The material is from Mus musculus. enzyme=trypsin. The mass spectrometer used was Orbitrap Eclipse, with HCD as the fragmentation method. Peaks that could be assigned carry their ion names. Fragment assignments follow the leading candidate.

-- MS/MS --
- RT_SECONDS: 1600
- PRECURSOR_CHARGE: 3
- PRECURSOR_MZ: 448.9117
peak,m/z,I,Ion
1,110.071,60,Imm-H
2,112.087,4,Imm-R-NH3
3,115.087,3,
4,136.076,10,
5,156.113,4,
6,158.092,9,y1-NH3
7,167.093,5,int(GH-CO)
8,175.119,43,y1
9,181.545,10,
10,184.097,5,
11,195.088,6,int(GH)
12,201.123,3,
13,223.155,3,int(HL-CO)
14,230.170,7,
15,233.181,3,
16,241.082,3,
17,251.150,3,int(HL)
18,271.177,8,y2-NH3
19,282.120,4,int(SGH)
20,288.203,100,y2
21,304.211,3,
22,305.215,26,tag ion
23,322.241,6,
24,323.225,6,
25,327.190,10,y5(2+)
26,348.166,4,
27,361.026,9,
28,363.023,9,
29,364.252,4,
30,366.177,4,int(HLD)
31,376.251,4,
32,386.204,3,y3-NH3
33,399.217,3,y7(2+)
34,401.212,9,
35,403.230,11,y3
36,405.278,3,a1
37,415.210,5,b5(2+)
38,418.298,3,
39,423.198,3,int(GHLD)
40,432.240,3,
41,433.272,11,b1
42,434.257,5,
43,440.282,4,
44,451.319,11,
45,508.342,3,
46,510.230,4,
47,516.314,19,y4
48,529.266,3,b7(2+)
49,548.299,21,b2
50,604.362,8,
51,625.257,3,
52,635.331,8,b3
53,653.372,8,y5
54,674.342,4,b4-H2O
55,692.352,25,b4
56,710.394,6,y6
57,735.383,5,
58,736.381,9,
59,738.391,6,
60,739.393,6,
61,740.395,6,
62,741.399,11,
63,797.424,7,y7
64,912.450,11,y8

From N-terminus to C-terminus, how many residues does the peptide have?
Residue count: 9.

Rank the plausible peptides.
(+304.21)-QDSGHLDLR
Chance of being right: 0.99

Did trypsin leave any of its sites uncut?
No site was missed.

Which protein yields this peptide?
N(6)-adenosine-methyltransferase catalytic subunit METTL3 (Mettl3, Q8C3P7), residues 28 to 36.